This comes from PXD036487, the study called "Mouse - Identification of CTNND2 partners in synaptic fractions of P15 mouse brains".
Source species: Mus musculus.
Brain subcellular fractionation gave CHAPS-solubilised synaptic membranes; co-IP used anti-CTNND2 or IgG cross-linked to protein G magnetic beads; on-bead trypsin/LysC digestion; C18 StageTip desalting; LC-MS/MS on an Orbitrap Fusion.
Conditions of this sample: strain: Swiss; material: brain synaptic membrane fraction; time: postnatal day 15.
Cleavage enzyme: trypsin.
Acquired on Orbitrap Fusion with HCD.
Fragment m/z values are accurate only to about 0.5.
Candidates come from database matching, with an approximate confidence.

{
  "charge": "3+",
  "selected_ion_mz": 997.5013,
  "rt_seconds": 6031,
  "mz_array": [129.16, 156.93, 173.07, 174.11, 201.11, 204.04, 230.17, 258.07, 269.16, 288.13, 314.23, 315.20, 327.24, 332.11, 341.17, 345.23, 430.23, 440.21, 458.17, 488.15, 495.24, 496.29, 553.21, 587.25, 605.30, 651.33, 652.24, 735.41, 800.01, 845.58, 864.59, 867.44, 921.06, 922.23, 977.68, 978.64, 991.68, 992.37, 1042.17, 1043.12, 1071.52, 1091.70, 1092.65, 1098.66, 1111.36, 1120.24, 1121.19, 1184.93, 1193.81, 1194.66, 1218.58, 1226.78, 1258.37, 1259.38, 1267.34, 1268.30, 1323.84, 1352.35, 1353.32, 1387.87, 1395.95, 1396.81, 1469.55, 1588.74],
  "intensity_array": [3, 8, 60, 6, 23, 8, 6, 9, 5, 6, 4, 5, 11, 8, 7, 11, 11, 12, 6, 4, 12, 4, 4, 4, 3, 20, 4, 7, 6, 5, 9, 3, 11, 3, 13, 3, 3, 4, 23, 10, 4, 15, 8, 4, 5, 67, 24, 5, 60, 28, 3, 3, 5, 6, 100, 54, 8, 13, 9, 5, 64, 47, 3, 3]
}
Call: TVSGIFFGVELLEEGRGQGFTDGVYQGK
Reliability: firm
Next best: none close
PTMs: none
Chemical formula: C135H204N34O43
Calculated mass: 2989.4822 Da
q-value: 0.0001
Taxon: Mus musculus
Observed mass: 2989.482 Da
Annotated peaks:
129.16 y1-H2O
173.07 a2
201.11 b2
204.04 y2
288.13 b3
314.23 y3-H2O
315.20 y3-NH3
327.24 b4-H2O
332.11 y3
345.23 b4
430.23 a5
440.21 b5-H2O
458.17 b5
495.24 y4
496.29 y4 iso1
587.25 b6-H2O
605.30 b6
651.33 y6
652.24 y6 iso1
800.01 y15²⁺
864.59 y16²⁺
867.44 y8
921.06 y17²⁺
977.68 y18²⁺
991.68 prec-H2O³⁺
1042.17 y19²⁺
1071.52 y10
1091.70 y20²⁺
1120.24 y21²⁺
1193.81 y22²⁺
1267.34 y23²⁺
1323.84 y24²⁺
1352.35 y25²⁺
1395.95 y26²⁺
1469.55 y14